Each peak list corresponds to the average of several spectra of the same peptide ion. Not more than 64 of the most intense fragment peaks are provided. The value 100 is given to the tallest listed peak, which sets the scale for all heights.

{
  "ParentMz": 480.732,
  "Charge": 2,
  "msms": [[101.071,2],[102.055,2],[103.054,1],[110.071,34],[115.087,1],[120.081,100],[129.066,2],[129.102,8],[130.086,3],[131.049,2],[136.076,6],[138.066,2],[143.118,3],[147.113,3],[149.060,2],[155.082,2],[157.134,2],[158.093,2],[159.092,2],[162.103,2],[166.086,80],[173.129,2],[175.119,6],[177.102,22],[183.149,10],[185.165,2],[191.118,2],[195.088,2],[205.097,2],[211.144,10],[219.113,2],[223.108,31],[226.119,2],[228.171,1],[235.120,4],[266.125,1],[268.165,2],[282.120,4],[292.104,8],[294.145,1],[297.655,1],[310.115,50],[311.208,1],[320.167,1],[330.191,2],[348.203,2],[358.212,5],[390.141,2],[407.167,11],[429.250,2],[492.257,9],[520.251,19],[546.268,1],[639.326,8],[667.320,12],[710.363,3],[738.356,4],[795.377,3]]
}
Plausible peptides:
#1 DGHPLFAGF, 99%
Mods: none; Calculated monoisotopic mass: 959.4501 Da; Backbone bonds with an ion: 6 of 8; Protein: CTP synthase (pyrG, P0A7E5); Protein's organism: Escherichia coli; Order not fixed by the main ion series: D1-H3
Peaks accounted for:
101.071 → int AG-CO
110.071 → imm. H
120.081 → imm. F
129.066 → int AG
166.086 → y1
183.149 → int PL-CO
191.118 → int FA-CO
195.088 → int GH
205.097 → y2-H2O
211.144 → int PL
219.113 → int FA
223.108 → y2
235.120 → int HP
282.120 → a3
292.104 → b3-H2O
294.145 → y3
310.115 → b3
348.203 → int HPL
358.212 → int PLF
407.167 → b4
429.250 → int PLFA
492.257 → a5
520.251 → b5
639.326 → a6
667.320 → b6
710.363 → a7
738.356 → b7
795.377 → b8

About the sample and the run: Organism: Escherichia coli. Which fragmentation method? HCD.